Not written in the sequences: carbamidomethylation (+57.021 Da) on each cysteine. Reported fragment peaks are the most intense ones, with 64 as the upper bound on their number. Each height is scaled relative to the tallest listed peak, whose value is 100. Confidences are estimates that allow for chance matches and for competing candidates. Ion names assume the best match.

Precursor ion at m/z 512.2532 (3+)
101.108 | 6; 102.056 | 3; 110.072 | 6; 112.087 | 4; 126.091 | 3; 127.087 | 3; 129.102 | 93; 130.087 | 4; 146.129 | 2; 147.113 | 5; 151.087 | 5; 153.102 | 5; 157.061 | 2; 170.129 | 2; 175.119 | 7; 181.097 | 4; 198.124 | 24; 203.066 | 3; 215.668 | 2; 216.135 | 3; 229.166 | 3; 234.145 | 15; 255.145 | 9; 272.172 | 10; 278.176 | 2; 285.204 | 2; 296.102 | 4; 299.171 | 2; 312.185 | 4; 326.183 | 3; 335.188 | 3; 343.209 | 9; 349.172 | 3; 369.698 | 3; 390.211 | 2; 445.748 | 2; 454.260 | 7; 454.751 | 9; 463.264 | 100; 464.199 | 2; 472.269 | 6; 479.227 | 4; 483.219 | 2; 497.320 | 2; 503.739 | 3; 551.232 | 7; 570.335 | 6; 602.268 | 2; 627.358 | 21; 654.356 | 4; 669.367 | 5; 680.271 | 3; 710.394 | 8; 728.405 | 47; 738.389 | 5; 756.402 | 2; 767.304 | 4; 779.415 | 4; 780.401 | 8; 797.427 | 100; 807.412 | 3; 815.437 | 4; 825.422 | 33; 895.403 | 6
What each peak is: no assignments
Putative peptide: unidentified

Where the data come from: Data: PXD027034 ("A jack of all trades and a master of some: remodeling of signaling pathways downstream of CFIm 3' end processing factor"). In terms of species, the sample is from Homo sapiens. Sample details: material: cultured cells (cell line). The spectra were recorded on Q Exactive HF.